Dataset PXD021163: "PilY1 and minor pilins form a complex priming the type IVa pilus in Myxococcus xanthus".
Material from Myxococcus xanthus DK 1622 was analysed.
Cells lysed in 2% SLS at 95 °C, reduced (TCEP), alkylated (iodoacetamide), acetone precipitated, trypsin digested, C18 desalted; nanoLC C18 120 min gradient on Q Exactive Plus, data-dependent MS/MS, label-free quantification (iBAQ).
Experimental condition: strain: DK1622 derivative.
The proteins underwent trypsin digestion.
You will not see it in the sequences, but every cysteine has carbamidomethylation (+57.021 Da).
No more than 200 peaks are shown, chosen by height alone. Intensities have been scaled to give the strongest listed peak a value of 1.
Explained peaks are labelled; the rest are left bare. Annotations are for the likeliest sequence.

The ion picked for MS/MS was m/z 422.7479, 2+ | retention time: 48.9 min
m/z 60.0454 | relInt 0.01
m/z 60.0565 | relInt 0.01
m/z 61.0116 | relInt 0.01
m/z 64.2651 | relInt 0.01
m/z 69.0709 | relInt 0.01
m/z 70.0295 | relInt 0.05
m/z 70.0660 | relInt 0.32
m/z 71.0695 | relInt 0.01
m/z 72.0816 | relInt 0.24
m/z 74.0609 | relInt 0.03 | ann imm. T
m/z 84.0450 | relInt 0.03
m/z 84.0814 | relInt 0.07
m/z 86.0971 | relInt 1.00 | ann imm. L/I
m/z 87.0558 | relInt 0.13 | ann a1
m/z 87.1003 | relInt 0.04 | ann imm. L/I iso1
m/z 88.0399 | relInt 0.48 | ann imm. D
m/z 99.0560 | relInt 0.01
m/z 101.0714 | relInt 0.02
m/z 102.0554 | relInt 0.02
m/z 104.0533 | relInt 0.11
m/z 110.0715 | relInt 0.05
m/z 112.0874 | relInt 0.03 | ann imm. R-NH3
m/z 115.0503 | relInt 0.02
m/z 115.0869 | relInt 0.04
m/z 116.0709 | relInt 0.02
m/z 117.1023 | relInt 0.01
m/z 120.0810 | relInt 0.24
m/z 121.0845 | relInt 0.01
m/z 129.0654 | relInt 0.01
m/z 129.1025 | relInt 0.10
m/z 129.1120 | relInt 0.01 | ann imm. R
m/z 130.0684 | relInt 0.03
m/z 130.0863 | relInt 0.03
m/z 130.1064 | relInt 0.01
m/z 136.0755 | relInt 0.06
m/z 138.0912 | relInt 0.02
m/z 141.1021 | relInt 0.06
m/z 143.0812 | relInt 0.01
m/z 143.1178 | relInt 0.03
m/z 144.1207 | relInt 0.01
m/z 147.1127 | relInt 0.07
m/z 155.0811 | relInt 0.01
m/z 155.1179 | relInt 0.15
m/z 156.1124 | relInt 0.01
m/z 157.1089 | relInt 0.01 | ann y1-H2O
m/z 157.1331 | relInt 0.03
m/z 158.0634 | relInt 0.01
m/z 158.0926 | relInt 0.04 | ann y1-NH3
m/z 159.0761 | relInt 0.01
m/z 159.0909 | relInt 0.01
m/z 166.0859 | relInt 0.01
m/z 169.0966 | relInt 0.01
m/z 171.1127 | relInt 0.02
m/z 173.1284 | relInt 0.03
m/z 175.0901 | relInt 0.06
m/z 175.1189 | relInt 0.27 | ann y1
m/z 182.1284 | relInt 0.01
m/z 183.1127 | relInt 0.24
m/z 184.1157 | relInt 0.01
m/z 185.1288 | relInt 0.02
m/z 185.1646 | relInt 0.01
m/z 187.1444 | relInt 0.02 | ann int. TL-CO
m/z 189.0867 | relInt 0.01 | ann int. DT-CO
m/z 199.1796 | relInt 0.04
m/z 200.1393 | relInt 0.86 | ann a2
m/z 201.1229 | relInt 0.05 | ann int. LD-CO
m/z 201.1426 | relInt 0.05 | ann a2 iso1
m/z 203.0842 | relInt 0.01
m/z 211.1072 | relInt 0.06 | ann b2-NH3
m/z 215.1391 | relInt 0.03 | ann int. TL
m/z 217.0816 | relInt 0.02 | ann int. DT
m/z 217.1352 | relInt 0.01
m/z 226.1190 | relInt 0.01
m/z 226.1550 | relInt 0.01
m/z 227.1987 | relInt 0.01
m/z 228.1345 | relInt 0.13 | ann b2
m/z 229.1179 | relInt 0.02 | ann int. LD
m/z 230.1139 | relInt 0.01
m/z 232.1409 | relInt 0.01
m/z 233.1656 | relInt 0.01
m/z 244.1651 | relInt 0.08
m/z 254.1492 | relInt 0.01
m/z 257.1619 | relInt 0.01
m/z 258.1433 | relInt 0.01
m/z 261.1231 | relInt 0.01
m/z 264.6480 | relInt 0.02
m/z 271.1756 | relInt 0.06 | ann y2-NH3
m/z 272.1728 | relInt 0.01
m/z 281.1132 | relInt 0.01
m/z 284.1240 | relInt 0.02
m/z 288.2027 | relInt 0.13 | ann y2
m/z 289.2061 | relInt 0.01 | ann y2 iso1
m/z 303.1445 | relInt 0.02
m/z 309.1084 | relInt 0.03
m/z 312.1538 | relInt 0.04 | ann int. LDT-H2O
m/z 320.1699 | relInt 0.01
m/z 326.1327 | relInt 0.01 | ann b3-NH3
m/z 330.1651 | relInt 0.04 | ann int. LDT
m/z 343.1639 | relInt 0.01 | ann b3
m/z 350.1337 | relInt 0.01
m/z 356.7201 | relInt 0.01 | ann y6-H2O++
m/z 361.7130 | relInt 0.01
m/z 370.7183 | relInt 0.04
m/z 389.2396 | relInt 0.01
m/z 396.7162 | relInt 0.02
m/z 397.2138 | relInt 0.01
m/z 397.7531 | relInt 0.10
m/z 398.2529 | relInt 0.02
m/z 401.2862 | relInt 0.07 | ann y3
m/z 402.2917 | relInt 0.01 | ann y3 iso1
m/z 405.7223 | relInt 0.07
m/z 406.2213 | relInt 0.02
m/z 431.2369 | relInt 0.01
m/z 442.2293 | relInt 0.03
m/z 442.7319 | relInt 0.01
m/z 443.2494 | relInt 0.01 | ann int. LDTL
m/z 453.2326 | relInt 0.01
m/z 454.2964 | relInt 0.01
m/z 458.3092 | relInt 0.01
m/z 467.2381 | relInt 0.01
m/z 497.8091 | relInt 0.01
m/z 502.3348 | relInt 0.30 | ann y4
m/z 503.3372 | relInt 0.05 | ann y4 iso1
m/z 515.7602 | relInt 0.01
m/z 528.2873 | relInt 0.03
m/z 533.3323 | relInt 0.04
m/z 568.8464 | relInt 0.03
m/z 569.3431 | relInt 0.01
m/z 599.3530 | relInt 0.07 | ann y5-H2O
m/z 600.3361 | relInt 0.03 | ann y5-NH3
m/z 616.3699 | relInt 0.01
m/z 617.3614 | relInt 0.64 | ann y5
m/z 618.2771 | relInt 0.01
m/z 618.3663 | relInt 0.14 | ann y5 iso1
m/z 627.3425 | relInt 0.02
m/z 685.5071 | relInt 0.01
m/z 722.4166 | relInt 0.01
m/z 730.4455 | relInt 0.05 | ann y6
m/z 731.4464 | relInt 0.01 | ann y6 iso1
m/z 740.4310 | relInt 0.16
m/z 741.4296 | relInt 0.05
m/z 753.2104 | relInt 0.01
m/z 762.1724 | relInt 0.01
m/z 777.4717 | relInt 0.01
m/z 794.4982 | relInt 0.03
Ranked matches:
* NLDTLLR: firm
Elemental formula: C36H65N11O12
Error: -0.2 ppm
Explained intensity: 59%
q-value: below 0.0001
Source protein: Cell shape-determining protein MreB (mreB, A0A7Y4M679)
Order not fixed by the main ion series: none